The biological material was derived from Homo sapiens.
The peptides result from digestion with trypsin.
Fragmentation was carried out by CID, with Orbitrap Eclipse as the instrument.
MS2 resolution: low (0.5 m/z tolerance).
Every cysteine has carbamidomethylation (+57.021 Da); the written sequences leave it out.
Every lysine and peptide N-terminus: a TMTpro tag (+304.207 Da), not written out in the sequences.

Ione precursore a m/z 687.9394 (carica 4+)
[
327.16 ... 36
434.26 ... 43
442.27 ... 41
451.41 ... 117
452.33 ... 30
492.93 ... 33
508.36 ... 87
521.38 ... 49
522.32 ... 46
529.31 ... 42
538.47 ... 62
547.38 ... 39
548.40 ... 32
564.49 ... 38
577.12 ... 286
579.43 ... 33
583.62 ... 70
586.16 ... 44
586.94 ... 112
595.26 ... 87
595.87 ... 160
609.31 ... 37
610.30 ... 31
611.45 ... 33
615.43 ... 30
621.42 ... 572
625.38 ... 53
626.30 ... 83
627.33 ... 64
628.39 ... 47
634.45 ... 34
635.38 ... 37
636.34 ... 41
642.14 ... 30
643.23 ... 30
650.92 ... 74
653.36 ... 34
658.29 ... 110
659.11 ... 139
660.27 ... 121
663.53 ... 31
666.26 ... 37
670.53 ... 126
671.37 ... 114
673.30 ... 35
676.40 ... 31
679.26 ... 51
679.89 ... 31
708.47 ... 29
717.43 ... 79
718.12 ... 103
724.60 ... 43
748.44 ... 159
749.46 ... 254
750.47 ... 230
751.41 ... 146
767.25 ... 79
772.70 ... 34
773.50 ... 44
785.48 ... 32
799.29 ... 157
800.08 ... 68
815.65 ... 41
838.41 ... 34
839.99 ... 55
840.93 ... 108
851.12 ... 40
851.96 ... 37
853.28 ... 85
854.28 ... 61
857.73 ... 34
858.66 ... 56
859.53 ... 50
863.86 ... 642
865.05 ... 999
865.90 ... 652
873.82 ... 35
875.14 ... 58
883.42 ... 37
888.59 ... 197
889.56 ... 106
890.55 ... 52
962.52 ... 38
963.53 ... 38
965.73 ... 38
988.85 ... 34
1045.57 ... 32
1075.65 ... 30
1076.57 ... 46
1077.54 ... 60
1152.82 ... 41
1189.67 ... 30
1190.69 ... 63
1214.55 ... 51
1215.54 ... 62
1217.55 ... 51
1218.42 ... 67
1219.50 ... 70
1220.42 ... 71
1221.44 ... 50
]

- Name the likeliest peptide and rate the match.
  1. ELILDIKYPATKK 99%

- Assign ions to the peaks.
  y1 = 451.41 | y5 = 1152.82 | y5^2+ = 577.12 | y6^2+ = 658.29 | y8^3+ = 621.42 | b2 = 547.38 | b4 = 773.50 | b5 = 888.59 | b8^2+ = 799.29 | y1 M+1 = 452.33 | b5 M+1 = 889.56

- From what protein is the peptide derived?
  Rab3 GTPase-activating protein non-catalytic subunit (RAB3GAP2, Q9H2M9), residues 580 to 592.